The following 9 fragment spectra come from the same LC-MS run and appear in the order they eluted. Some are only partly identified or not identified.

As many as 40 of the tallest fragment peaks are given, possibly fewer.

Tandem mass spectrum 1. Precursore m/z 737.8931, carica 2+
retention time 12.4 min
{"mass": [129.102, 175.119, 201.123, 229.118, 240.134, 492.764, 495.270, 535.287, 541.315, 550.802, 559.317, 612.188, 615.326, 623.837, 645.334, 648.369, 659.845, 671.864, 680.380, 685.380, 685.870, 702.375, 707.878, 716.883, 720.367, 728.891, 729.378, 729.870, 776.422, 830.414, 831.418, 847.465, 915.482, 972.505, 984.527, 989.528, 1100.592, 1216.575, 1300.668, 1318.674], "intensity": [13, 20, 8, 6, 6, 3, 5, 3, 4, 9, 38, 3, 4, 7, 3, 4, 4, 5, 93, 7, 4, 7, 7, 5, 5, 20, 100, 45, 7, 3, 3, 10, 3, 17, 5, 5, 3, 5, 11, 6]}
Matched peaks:
175.119: y(1) +R
989.528: y(8)
495.270: y(8)++
559.317: y(9)++ +K
623.837: y(10)++ +E
680.380: y(11)++ +L
229.118: b(2) +DL
729.378: b(7)
1300.668: b(11)
915.482: y(7)-NH3
972.505: y(8)-NH3
1100.592: y(9)-NH3
550.802: y(9)-NH3++
615.326: y(10)-NH3++
671.864: y(11)-NH3++
201.123: a(2)
728.891: precursor-H2O++
Possible identities: {"DLEKGSVC[+71.0371]LQRR": 0.70}
Precursor neutral mass: 1473.772 Da

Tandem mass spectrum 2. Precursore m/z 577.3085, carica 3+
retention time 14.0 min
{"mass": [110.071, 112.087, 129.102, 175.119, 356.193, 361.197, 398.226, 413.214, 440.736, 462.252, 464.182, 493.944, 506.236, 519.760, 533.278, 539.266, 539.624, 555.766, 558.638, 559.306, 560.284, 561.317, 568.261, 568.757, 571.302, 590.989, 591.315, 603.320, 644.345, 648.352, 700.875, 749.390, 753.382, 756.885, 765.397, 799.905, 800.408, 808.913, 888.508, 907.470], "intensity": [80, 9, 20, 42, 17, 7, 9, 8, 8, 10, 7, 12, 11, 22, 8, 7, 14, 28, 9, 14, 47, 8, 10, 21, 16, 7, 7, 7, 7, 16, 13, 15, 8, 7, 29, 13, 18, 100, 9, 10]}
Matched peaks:
175.119: y(1) +R
462.252: y(3) +LC[+71.0371]
561.317: y(4) +V
648.352: y(5) +S
749.390: y(6) +T
907.470: y(8) +GT
700.875: y(12)++
765.397: y(13)++ +E
808.913: y(14)++ +S
440.736: b(8)++
756.885: y(13)-NH3++
799.905: y(14)-H2O++
800.408: y(14)-NH3++
533.278: b(10)-NH3++
571.302: precursor-H2O+++
110.071: Imm-H
112.087: Imm-R-NH3
Possible identities: {"ISELRSHGTTSVLC[+71.0371]R": 0.75}
Precursor neutral mass: 1728.904 Da

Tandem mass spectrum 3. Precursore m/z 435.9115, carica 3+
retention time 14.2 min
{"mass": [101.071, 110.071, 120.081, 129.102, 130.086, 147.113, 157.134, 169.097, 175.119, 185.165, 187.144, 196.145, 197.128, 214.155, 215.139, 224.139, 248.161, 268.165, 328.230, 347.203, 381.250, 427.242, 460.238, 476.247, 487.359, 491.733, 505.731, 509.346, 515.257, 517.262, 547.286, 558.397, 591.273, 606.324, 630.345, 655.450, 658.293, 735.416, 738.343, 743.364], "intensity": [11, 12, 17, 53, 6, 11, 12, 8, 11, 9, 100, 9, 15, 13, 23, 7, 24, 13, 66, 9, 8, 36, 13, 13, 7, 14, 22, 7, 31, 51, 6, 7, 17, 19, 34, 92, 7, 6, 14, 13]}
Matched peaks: -
Possible identities: no peptide assigned
Precursor neutral mass: 1304.713 Da

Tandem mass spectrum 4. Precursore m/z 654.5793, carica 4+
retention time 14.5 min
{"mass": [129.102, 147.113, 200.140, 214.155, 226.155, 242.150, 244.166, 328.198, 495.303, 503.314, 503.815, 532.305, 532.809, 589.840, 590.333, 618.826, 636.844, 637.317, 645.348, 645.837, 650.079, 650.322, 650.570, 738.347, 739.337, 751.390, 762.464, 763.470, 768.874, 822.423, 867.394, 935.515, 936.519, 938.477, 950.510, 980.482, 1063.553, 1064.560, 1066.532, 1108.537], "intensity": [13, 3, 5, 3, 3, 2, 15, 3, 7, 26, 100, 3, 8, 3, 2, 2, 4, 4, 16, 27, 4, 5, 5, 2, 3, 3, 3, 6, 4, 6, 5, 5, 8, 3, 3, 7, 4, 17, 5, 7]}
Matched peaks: -
Possible identities: unknown
Precursor neutral mass: 2614.288 Da

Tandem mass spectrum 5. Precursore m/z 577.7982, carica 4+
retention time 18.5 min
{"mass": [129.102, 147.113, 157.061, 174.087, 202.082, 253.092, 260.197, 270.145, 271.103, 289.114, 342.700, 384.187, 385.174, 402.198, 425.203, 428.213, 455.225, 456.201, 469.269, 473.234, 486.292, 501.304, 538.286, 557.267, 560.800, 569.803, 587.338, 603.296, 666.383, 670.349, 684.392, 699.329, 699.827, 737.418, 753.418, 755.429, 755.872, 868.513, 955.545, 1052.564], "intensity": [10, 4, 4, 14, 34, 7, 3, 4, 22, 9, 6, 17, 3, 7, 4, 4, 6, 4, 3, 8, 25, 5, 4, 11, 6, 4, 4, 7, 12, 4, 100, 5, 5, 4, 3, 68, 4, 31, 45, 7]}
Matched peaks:
147.113: y(1) +K
501.304: y(5)
699.329: y(14)++
755.872: y(15)++ +L
557.267: b(5)
670.349: b(6) +I
603.296: b(17)+++
129.102: y(1)-H2O
699.827: y(14)++ iso1
Possible identities: {"STRPDIKLGIC[+71.0371]GEHGGDPASVK": 0.35}
Precursor neutral mass: 2307.164 Da

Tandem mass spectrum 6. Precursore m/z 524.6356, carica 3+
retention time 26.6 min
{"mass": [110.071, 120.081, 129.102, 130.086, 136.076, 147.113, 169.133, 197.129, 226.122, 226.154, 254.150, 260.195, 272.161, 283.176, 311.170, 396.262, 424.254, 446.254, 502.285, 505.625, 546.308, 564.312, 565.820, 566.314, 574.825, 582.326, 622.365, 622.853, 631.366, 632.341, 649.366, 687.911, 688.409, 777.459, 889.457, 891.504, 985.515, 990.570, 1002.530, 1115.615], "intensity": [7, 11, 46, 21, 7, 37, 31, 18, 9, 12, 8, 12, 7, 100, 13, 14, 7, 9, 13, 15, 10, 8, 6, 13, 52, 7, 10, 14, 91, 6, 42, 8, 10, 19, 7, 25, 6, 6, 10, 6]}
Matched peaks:
147.113: y(1) +K
260.195: y(2) +I
649.366: y(6)
777.459: y(7) +K
891.504: y(8) +N
446.254: y(8)++
990.570: y(9) +V
546.308: y(10)++ +T
574.825: y(11)++ +G
631.366: y(12)++ +L
687.911: y(13)++ +I
505.625: y(15)+++ +GT[-18.0106]
311.170: b(4)
424.254: b(5) +L
582.326: b(7) +GT
129.102: y(1)-H2O
130.086: y(1)-NH3
632.341: y(6)-NH3
565.820: y(11)-H2O++
566.314: y(11)-NH3++
622.365: y(12)-H2O++
622.853: y(12)-NH3++
564.312: b(7)-H2O
283.176: a(4)
396.262: a(5)
169.133: internal T[-18.0106]I-CO
197.129: internal T[-18.0106]I
254.150: internal GT[-18.0106]I
272.161: internal LGT
120.081: Imm-F
688.409: y(13)++ iso1
Possible identities: {"GGT[-18.0106]ILGTVNKGNFAIK": 0.85}
Theoretical neutral mass: 1570.8831 Da | Precursor error: +1.2 ppm | Explained intensity: 90% | Precursor neutral mass: 1570.885 Da

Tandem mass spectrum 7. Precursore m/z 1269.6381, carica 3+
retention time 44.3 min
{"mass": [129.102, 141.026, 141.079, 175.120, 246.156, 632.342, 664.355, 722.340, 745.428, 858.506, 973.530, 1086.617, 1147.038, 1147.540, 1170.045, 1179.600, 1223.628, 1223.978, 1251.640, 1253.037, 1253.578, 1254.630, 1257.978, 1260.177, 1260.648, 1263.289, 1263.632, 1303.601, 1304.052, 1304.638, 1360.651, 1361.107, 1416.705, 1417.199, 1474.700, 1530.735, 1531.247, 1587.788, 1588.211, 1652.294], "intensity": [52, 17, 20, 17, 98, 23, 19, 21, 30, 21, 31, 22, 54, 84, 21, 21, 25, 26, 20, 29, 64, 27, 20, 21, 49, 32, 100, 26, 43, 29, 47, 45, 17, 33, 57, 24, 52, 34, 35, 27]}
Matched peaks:
175.120: y(1) +R
246.156: y(2) +A
664.355: y(5) +RFD
722.340: y(12)++
1147.038: y(20)++
1303.601: y(23)++ +TPD
1416.705: y(25)++ +IL
1530.735: y(27)++ +ID
632.342: b(5)
745.428: b(6) +I
858.506: b(7) +I
973.530: b(8) +D
1086.617: b(9) +I
1263.289: precursor-NH3+++
1147.540: y(20)++ iso1
1263.632: precursor-NH3+++ iso1
1417.199: y(25)++ iso1
1531.247: y(27)++ iso1
Possible identities: {"KFNLEIIDILTPDGHINCPEVPELHGMDRFDAR selected as M+2": 0.75, "KFNLEIIDILTPDGHIN[+0.9840]CPEVPELHGMDRFDAR selected as M+1": 0.15}
Precursor neutral mass: 3805.892 Da (M+2 peak)

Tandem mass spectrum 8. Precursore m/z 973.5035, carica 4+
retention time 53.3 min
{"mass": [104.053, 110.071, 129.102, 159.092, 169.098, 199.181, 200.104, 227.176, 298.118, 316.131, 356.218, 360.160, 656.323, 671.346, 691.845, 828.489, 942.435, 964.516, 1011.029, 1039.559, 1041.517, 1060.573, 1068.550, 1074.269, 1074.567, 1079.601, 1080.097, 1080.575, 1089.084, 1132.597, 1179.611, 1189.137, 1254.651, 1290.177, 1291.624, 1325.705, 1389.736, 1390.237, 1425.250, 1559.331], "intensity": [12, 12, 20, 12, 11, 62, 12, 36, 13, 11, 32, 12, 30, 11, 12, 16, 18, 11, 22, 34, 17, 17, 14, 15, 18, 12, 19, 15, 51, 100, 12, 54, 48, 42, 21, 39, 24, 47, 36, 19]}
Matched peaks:
1011.029: y(17)++
1060.573: y(18)++ +V
1089.084: y(19)++ +G
1132.597: y(20)++ +S
1189.137: y(21)++ +I
1254.651: y(22)++ +M
1290.177: y(23)++ +A
1325.705: y(24)++ +A
1389.736: y(25)++ +Q
1425.250: y(26)++ +A
1039.559: y(29)+++ +PAV
227.176: b(2) +II
356.218: b(3) +E
671.346: b(5) +WE
942.435: b(8) +CPA
1041.517: b(9) +V
129.102: y(1)-H2O
1080.097: y(19)-H2O++
1080.575: y(19)-NH3++
199.181: a(2)
169.098: internal PA
200.104: internal AQ
298.118: internal EW-H2O
316.131: internal EW
104.053: Imm-M
159.092: Imm-W
1390.237: y(25)++ iso1
Possible identities: {"IIEWECPAVAQAAMISGVAQSPIRDMEAYTLELRK selected as M+1": 0.90}
Theoretical neutral mass: 3888.9576 Da | Explained intensity: 80% | Precursor neutral mass: 3889.985 Da (M+1 peak)

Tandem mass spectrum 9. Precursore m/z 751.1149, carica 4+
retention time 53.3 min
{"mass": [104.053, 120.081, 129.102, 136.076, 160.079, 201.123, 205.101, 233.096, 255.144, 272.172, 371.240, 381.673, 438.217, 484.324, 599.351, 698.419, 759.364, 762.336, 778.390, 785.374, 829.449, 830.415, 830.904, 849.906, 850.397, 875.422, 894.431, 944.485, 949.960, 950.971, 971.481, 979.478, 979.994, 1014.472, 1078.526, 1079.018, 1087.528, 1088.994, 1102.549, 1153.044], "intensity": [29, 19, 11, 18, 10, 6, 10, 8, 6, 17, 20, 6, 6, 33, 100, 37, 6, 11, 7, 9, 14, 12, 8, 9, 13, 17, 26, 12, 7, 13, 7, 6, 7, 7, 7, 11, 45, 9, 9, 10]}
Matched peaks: -
Possible identities: unassigned
Precursor neutral mass: 3000.430 Da

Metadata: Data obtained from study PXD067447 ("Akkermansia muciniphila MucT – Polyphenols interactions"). Origin (species): Akkermansia muciniphila ATCC BAA-835. Sample details: strain: MucT (ATCC BAA-835); material: cells; medium: basal medium; treatment: vehicle control; time: 21 h. The proteins underwent trypsin digestion. Tandem mass spectra were obtained on Orbitrap Exploris 480 by means of HCD fragmentation.